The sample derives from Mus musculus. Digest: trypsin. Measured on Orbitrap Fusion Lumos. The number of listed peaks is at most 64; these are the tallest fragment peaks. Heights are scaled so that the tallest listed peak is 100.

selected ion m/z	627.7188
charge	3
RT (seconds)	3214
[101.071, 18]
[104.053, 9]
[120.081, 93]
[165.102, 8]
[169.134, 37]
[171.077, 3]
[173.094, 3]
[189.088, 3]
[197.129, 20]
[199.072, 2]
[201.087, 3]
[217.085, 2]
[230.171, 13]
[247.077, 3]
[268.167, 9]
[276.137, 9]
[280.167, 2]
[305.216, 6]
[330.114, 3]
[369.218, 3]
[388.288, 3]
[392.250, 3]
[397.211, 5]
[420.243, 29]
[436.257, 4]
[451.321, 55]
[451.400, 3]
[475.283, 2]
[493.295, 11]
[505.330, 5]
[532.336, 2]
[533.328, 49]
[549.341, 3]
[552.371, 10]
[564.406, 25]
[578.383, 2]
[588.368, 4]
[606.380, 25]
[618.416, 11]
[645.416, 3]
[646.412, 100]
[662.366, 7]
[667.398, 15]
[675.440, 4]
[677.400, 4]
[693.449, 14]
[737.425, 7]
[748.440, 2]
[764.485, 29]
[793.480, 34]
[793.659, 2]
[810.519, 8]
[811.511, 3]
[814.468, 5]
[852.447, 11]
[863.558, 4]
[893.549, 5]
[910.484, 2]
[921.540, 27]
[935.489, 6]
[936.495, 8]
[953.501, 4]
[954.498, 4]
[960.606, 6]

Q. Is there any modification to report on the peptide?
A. Yes, namely a TMTpro tag on the N-terminus and a TMTpro tag on K11.

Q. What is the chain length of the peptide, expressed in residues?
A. The peptide has 11 residues.

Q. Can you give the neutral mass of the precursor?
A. Evaluating 3 × (m/z − 1.00728) gives 1880.135 Da.

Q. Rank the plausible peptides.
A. [+304.2071]-DLLFQPVAELK[+304.2071] [99%]

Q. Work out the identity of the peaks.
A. b3 (646.412) | F immonium (120.081) | y1 (451.321) | b2 (533.328) | internal PV-CO (169.134) | b4 (793.480) | y4 (764.485) | b1 (420.243) | b5 (921.540) | y2 (564.406) | internal PV (197.129) | Q immonium (101.071) | y3 (693.449) | a3 (618.416) | internal FQ (276.137) | internal PVA (268.167) | y6 (960.606) | cleaved tag (305.216) | internal PVAE (397.211) | a2 (505.330) | a5 (893.549) | y5 (863.558) | y3-H2O (675.440) | internal AE (201.087) | a1 (392.250) | internal AE-CO (173.094)
Likely also present: [+304.2071]-STLMDTLFNTK[+304.2071] (3+, m/z 627.02): b2 (493.295) | y2 (552.371) | b3 (606.380) | b4 (737.425) | b5 (852.447) | b6 (953.501)